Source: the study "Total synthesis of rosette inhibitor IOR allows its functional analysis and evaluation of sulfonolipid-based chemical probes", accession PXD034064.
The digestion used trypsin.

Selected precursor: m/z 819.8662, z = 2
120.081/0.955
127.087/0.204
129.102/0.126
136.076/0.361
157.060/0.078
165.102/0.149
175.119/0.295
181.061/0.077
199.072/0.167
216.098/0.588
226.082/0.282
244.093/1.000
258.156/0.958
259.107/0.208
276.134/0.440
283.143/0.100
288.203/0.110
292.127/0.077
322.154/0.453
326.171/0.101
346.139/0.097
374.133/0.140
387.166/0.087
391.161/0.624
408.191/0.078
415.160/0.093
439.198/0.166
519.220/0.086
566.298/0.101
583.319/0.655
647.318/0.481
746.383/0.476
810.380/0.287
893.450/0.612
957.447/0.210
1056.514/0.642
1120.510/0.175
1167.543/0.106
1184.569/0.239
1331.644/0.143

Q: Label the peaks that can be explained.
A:
| m/z | ion |
|---|---|
| 175.119 | y1 |
| 322.154 | y2 |
| 647.318 | y5 |
| 810.380 | y6 |
| 957.447 | y7 |
| 1120.510 | y8 |
| 244.093 | b2 |
| 391.161 | b3 |
| 519.220 | b4 |
| 258.156 | y2-CH4SO |
| 583.319 | y5-CH4SO |
| 746.383 | y6-CH4SO |
| 893.450 | y7-CH4SO |
| 1056.514 | y8-CH4SO |
| 1184.569 | y9-CH4SO |
| 1331.644 | y10-CH4SO |
| 226.082 | b2-H2O |
| 374.133 | b3-NH3 |
| 216.098 | a2 |
| 276.134 | internal FQ |
| 292.127 | internal QY |
| 326.171 | internal PLD |
| 408.191 | internal FYP |
| 439.198 | internal FQY |
| 120.081 | F immonium |
| 136.076 | Y immonium |

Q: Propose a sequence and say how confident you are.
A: NEFQYFYPLDM(+15.99)R - near certain, 99%

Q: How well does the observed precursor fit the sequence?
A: Expected m/z 819.8665; deviation -0.4 ppm.

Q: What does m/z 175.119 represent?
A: mz=175.119; ion=y1; description=the last residue (R), charge 1+